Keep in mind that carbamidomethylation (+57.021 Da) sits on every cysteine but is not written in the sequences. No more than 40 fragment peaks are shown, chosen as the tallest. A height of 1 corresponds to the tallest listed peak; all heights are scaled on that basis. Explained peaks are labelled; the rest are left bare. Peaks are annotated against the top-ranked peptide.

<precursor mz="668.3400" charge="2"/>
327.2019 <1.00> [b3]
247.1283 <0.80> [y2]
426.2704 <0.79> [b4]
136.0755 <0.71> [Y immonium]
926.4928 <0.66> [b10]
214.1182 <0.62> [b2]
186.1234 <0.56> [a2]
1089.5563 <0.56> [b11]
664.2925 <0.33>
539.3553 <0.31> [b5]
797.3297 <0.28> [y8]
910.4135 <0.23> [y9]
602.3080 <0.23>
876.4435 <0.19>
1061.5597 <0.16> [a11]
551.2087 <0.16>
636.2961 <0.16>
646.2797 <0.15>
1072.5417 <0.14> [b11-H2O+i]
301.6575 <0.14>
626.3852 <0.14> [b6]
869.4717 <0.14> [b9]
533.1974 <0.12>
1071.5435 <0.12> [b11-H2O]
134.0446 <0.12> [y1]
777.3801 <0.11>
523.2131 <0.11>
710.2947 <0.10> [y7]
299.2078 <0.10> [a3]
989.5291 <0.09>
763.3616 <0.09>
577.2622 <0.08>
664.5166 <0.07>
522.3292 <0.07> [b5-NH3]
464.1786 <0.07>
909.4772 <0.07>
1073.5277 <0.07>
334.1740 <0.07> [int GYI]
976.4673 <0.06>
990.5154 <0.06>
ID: NVLVLSGGEGYID [confident]
Mods: none
Molecular formula: C59H94N14O21
Calculated mass: 1334.6718 Da
Share of listed intensity explained: 76%
Bonds covered: 9 of 12
Source protein: C-Jun-amino-terminal kinase-interacting protein 3 (MAPK8IP3, Q9UPT6)
Location: 1281-1293
Measured neutral mass: 1334.665 Da

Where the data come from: The sample was obtained from Homo sapiens. Acquired with HCD fragmentation.